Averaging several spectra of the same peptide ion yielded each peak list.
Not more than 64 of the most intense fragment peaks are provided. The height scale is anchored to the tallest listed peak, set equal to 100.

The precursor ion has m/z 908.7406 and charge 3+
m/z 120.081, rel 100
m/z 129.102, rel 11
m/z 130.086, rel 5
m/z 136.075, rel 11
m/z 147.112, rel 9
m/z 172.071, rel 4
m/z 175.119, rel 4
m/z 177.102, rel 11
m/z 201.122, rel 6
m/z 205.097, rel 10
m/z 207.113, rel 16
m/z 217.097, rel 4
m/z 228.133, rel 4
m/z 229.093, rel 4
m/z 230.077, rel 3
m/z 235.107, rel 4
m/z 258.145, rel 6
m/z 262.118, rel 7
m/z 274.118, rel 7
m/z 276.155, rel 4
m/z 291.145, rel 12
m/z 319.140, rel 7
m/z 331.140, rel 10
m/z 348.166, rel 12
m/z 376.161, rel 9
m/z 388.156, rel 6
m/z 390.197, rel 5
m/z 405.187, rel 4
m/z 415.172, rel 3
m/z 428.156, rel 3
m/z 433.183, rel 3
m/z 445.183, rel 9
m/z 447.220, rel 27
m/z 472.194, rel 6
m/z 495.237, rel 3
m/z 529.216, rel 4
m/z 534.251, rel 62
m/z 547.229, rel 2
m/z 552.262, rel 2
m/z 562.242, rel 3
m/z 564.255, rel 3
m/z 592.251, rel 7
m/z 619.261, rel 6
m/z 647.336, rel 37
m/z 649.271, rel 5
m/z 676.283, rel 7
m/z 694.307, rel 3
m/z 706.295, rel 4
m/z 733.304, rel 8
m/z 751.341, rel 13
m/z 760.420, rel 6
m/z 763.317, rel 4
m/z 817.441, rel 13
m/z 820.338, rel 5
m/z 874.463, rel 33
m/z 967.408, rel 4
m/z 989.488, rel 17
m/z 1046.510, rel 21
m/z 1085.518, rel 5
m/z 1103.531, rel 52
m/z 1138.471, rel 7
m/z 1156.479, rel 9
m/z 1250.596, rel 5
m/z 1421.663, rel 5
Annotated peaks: [(147.11, "y1 +K"), (276.16, "y2 +E"), (390.20, "y3 +N"), (447.22, "y4 +G"), (534.25, "y5 +S"), (647.34, "y6 +L"), (760.42, "y7 +L"), (817.44, "y8 +G"), (874.46, "y9 +G"), (989.49, "y10 +D"), (1046.51, "y11 +G"), (1103.53, "y12 +G"), (1250.60, "y13 +F"), (1421.66, "y16 +GGG"), (235.11, "b2 +SF"), (1156.48, "b15"), (129.10, "y1-18"), (130.09, "y1-17"), (258.15, "y2-18"), (1085.52, "y12-18"), (217.10, "b2-18"), (274.12, "b3-18"), (331.14, "b4-18"), (445.18, "b6-18"), (592.25, "b7-18"), (649.27, "b8-18"), (706.30, "b9-18"), (763.32, "b10-18"), (820.34, "b11-18"), (967.41, "b12-18"), (1138.47, "b15-18"), (207.11, "a2"), (172.07, "internal-GN"), (177.10, "internal-FG-28"), (201.12, "internal-LS"), (205.10, "internal-FG"), (228.13, "internal-GGL"), (229.09, "internal-GGGG"), (230.08, "internal-GGD"), (262.12, "internal-FGG"), (319.14, "internal-FGGG"), (120.08, "immonium F")]
Sequence: SFGGGGFGGGGFGGGFGGGFGGDGGLLSGNEK 99%
PTMs: none
Molecular formula: C120H166N34O40
Explained intensity: 82%
Bond coverage: 16 of 31
From protein: Keratin, type I cytoskeletal 10 (KRT10, P13645)
Residues: 116-147
Organism: Homo sapiens

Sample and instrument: organism=Homo sapiens. Precursors were fragmented using HCD.